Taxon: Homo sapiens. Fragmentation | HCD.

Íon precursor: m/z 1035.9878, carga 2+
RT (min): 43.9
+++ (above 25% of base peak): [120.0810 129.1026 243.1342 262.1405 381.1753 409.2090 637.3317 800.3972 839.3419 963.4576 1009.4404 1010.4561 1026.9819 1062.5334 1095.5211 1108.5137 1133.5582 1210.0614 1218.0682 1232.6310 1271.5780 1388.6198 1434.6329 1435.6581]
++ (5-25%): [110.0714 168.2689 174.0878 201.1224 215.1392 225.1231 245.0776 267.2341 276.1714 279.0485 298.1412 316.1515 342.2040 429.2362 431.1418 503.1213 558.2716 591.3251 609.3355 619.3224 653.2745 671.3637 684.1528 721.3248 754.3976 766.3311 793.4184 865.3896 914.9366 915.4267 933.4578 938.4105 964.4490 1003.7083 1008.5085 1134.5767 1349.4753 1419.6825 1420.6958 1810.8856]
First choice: ELVTGHYYVAVGEDEFKD (99%)
Molecular formula: C94H135N21O32 | Monoisotopic mass: 2069.9582 Da | Error: +1.4 ppm | Matched intensity: 61% | Bond coverage: 11 of 17 | Organism: Homo sapiens | Neutral mass: 2069.961 Da
Fragment assignments:
mz,ion
110.0714,H immonium
120.0810,F immonium
201.1224,internal VT
215.1392,a2
225.1231,b2-H2O
243.1342,b2
245.0776,internal ED
262.1405,y2
276.1714,internal FK
342.2040,b3
409.2090,y3
431.1418,internal GEDE
558.2716,b10-H2O++
609.3355,a6
619.3224,b6-H2O
637.3317,b6
653.2745,y5
800.3972,b7
839.3419,y7
865.3896,y15++
914.9366,y16++
938.4105,y8
963.4576,b8
1009.4404,y9
1026.9819,p-H2O++
1062.5334,b9
1108.5137,y10
1133.5582,b10
1232.6310,b11
1271.5780,y11
1434.6329,y12